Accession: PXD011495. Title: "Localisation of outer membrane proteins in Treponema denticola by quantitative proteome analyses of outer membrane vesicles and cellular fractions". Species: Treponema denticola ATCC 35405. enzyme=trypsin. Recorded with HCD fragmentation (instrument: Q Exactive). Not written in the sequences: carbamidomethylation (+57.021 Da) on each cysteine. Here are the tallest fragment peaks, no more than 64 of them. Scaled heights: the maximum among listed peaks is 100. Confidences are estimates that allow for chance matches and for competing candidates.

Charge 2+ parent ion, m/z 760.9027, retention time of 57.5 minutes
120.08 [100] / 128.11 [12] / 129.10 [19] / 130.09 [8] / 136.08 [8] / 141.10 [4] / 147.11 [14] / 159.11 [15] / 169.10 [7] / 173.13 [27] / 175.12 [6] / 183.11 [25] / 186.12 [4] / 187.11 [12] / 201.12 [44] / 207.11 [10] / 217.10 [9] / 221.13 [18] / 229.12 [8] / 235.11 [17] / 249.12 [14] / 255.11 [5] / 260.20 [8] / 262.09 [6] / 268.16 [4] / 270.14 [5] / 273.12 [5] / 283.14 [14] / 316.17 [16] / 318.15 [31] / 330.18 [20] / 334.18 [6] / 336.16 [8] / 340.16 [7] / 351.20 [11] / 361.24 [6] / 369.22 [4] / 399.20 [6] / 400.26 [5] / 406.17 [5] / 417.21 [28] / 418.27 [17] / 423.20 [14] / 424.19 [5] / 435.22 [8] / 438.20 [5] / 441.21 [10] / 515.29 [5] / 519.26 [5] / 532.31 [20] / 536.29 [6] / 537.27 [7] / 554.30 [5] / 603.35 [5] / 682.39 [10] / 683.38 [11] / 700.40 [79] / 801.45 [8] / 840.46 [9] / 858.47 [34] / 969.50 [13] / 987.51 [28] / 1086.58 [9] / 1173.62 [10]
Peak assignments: 147.11 y1 | 260.20 y2 | 361.24 y3 | 418.27 y4 | 532.31 y5 | 700.40 y7 | 801.45 y8 | 858.47 y9 | 987.51 y10 | 1086.58 y11 | 1173.62 y12 | 201.12 b2 | 435.22 b4 | 129.10 y1-H2O | 130.09 y1-NH3 | 400.26 y4-H2O | 515.29 y5-NH3 | 682.39 y7-H2O | 683.38 y7-NH3 | 840.46 y9-H2O | 969.50 y10-H2O | 183.11 b2-H2O | 330.18 b3-H2O | 417.21 b4-H2O | 173.13 a2 | 141.10 int PA-CO | 159.11 int SV-CO | 169.10 int PA | 187.11 int SV | 207.11 int FS-CO | 217.10 int FS-H2O | 221.13 int TF-CO | 229.12 int VE | 235.11 int FS | 249.12 int TF | 255.11 int NGT-H2O | 270.14 int TPA | 273.12 int NGT | 283.14 int PAN | 316.17 int FSV-H2O | 318.15 int TFS-H2O | 334.18 int FSV | 336.16 int TFS | 340.16 int PANG | 441.21 int PANGT | 554.30 int PANGTL | 120.08 immonium F
Match: VTFSVEGTPANGTLK (confidence 99%)
Chemical formula: C67H109N17O23
Error: +1.7 ppm
Bond coverage: 12 of 14
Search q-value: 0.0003
Source protein: Surface antigen, putative (TDE_2735, Q73J41)
Precursor neutral mass: 1519.791 Da
Residues the ladder does not order: V1-T2, P9-A10